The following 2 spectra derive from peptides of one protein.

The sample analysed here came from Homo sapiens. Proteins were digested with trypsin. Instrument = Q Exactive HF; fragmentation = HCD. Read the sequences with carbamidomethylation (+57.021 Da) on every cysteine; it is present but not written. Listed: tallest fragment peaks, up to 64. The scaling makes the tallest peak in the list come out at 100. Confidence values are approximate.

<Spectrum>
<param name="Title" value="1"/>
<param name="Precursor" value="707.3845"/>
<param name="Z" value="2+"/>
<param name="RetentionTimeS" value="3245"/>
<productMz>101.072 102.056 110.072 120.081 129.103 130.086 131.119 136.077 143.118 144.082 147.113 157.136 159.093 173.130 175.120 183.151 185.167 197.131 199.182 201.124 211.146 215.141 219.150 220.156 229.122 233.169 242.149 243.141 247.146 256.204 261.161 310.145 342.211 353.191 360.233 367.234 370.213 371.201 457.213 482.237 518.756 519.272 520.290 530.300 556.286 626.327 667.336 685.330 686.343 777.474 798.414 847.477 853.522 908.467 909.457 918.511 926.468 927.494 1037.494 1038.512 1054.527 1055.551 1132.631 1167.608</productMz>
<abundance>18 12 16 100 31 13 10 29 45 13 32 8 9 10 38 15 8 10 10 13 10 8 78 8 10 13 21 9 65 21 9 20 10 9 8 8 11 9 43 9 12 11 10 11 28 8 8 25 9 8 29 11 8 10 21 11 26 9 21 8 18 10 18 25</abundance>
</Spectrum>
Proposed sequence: VFLQQLEVFM[Dioxidation]K (strong, 90%)
Fragment assignments:
- 147.11: y(1)+
- 310.15: y(2)+
- 457.21: y(3)+
- 556.29: y(4)+
- 685.33: y(5)+
- 798.41: y(6)+
- 926.47: y(7)+
- 1054.53: y(8)+
- 1167.61: y(9)+
- 247.15: b(2)+
- 360.23: b(3)+
- 129.10: y(1)-H2O+
- 130.09: y(1)-NH3+
- 908.47: y(7)-H2O+
- 1037.49: y(8)-NH3+
- 518.76: y(8)-H2O++
- 219.15: a(2)+
- 242.15: LQ internal
- 261.16: FL internal
- 370.21: LQQ internal
- 101.07: Q immonium
- 102.06: E immonium
- 120.08: F immonium

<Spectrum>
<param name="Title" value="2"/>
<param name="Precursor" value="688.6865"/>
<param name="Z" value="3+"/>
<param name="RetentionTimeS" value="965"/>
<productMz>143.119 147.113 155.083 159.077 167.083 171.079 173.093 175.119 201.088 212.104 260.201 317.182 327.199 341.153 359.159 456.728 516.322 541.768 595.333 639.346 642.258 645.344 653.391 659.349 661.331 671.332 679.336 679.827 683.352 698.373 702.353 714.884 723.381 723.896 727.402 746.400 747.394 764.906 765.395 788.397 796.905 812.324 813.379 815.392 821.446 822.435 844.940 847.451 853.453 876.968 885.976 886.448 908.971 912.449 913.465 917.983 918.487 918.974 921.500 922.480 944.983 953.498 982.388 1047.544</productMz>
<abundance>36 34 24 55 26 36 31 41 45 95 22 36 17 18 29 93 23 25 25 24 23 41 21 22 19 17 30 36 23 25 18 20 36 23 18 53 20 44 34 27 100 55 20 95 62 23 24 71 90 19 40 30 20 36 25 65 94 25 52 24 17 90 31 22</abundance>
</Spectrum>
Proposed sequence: GTAELM[Oxidation]QQK[Methyl]EATTEQQLK (strong, 85%) / something else (very weak, 15%)
Fragment assignments:
- 147.11: y(1)+
- 260.20: y(2)+
- 516.32: y(4)+
- 645.34: y(5)+
- 746.40: y(6)+
- 847.45: y(7)+
- 918.49: y(8)+
- 1047.54: y(9)+
- 595.33: y(10)++
- 659.35: y(11)++
- 723.38: y(12)++
- 796.91: y(13)++
- 853.45: y(14)++
- 953.50: y(16)++
- 159.08: b(2)+
- 359.16: b(4)+
- 714.88: y(12)-NH3++
- 764.91: y(13)-CH4SO++
- 788.40: y(13)-NH3++
- 821.45: y(14)-CH4SO++
- 844.94: y(14)-NH3++
- 908.97: y(15)-H2O++
- 944.98: y(16)-NH3++
- 212.10: b(3)-H2O+
- 155.08: TA-H2O internal
- 173.09: TA internal
- 201.09: AE internal

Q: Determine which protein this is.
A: Betaine--homocysteine S-methyltransferase 1 (BHMT, Q93088).

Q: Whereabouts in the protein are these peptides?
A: VFLQQLEVFMK (140-150), GTAELMQQKEATTEQQLK (378-395).

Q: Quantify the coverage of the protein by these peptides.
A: Out of 406 residues, 29; that is 7%.